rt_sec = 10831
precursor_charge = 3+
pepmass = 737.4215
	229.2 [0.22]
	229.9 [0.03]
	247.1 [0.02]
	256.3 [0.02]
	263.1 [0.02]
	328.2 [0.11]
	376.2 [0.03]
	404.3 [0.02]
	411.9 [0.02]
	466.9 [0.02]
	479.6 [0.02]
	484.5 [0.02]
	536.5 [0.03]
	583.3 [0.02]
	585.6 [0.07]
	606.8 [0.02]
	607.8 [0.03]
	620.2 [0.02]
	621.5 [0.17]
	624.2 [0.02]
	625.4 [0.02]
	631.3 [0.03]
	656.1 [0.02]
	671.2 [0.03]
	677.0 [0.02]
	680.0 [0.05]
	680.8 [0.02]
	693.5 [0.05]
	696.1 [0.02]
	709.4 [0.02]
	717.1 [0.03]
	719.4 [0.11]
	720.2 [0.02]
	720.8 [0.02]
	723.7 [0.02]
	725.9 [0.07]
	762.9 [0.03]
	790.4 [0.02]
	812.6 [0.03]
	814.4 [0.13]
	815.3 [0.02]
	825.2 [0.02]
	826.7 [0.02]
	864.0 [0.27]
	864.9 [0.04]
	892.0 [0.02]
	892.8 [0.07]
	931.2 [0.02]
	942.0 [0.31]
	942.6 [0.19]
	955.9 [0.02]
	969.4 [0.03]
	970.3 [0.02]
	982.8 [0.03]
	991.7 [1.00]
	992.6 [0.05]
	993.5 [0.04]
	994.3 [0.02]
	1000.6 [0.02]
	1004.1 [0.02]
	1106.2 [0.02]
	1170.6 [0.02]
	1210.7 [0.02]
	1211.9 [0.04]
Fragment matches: 229.2: y2 +PL, 328.2: y3 +V, 484.5: y5 +GV, 583.3: y6 +V, 969.4: y10, 1000.6: b8, 1170.6: b10 +AV, 621.5: b11 2+ +A, 693.5: b13 2+ +GS, 814.4: b15 2+ +EL, 864.0: b16 2+ +V, 942.0: b18 2+ +GV, 991.7: b19 2+ +V, 970.3: y10 iso1
Likeliest peptide: (tmt)-EEAATLGVAVAGSELVGVVPL
Estimated confidence: 0.90
Elemental formula: C96[13C]4H169N22[15N]O32 | Monoisotopic mass: 2209.2409 Da | Error: +0.8 ppm | Explained intensity: 60% | Bonds covered: 8 of 20 | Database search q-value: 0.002 | Specificity: one end was not made by the enzyme

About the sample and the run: The specimen is from Paratrimastix pyriformis. Conditions of this sample: material: cells; tmt channels: differential centrifugation subcellular fractions (LOPIT). Proteins were cut into peptides with trypsin. Spectra were recorded on Orbitrap Fusion using CID fragmentation. Fragment masses are of low resolution, good to about 0.5 m/z.